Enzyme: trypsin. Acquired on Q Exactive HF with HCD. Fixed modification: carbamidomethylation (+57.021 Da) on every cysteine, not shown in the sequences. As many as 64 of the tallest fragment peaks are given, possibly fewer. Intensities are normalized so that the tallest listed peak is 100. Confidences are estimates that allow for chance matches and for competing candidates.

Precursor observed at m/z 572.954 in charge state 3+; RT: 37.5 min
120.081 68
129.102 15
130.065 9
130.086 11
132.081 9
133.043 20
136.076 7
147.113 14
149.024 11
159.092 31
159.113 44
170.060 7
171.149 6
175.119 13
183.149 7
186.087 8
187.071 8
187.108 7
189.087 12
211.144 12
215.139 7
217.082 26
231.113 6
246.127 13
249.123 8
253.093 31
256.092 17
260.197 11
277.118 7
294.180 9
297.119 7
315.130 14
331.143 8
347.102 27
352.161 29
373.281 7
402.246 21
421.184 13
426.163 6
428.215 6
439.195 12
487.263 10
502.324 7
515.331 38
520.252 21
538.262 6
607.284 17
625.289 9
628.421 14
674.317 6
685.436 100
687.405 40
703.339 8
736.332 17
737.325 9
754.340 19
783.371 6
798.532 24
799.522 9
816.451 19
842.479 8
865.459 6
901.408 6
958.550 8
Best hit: DHVSVSEFEGQE[Methyl]VLK - 0.70 / none of these - 0.30
Observed mass: 1715.840 Da
Fragment assignments:
147.113,y1 +K
260.197,y2 +L
502.324,y4 +E[Methyl]V
687.405,y6 +GQ
816.451,y7 +E
253.093,b2 +DH
352.161,b3 +V
439.195,b4 +S
538.262,b5 +V
625.289,b6 +S
754.340,b7 +E
901.408,b8 +F
129.102,y1-H2O
130.086,y1-NH3
421.184,b4-H2O
520.252,b5-H2O
607.284,b6-H2O
736.332,b7-H2O
297.119,int(EGQ-H2O)
315.130,int(EGQ)
428.215,int(GQE[Methyl]V)
120.081,imm(F)